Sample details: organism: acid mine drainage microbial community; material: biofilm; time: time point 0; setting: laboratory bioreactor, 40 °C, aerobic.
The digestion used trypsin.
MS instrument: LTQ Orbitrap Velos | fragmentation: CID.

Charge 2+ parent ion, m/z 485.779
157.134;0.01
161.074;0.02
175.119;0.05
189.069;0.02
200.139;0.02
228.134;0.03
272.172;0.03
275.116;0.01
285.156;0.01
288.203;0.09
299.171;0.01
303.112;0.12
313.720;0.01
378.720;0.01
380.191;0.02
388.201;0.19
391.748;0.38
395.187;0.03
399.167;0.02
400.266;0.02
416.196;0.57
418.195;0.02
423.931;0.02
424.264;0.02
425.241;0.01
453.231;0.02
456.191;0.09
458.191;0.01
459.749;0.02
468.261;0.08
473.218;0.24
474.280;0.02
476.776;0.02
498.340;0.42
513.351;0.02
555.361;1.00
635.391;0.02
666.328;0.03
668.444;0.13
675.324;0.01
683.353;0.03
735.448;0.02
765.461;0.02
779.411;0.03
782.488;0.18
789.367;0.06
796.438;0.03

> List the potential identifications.
GMNLGPILR, 99%

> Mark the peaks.
175.119 y(1) +R, 288.203 y(2) +L, 498.340 y(4) +PI, 555.361 y(5) +G, 668.444 y(6) +L, 782.488 y(7) +N, 391.748 y(7) 2+, 189.069 b(2) +GM, 303.112 b(3) +N, 416.196 b(4) +L, 473.218 b(5) +G, 683.353 b(7) +PI, 796.438 b(8) +L, 765.461 y(7)-NH3, 399.167 b(4)-NH3, 456.191 b(5)-NH3, 666.328 b(7)-NH3, 779.411 b(8)-NH3, 161.074 a(2), 275.116 a(3), 388.201 a(4), 476.776 p-H2O 2+, 200.139 int(NL-CO), 228.134 int(NL), 285.156 int(NLG)

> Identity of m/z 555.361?
The signal at m/z 555.361 is annotated y(5): the last 5 residues (GPILR), charge 1+.

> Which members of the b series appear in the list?
b2, b3, b4, b5, b7 and b8.

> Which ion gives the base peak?
m/z 555.361 is due to y(5), that is, the last 5 residues (GPILR), charge 1+.